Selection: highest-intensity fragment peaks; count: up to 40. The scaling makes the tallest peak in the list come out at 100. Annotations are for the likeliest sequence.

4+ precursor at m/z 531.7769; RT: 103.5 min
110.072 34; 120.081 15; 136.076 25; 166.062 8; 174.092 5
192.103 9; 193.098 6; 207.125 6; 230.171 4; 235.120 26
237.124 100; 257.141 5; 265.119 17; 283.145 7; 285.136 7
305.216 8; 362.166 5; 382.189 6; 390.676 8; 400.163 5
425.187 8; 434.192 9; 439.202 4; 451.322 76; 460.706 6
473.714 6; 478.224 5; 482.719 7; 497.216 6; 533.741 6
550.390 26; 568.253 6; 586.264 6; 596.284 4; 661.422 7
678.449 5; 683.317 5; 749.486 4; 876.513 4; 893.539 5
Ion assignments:
y1 451.322
y2 550.390
y3 678.449
y4 749.486
y6 893.539
b2 265.119
y3-NH3 661.422
y6-NH3 876.513
a2 237.124
int. PH-CO 207.125
int. PH 235.120
int. HF-CO 257.141
int. HF 285.136
int. FPH 382.189
int. HFD 400.163
int. PHFD 497.216
int. PHFDV 596.284
int. PHFDVS 683.317
H immonium 110.072
F immonium 120.081
Y immonium 136.076
intact tag 305.216
Likeliest peptide: TYFPHFDVSHGSAQVK[TMTpro]
Match confidence: strong, 90%
Mods: a TMTpro tag on K16 | Monoisotopic mass: 2123.0761 Da | Intensity explained: 77% | Cleavages seen: 6 of 15 | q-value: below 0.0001 | Neutral mass: 2123.078 Da | Order not fixed by the main ion series: T1-Y2, F3-H10, G11-S12

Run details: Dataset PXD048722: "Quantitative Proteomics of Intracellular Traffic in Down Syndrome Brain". The analysed material came from Mus musculus. Recorded for this sample: strain: Ts65Dn x B6C3F1 offspring; material: cerebral cortex synaptic fraction; extract: Triton-insoluble synaptic fraction. Protease used: trypsin. Run on Orbitrap Fusion.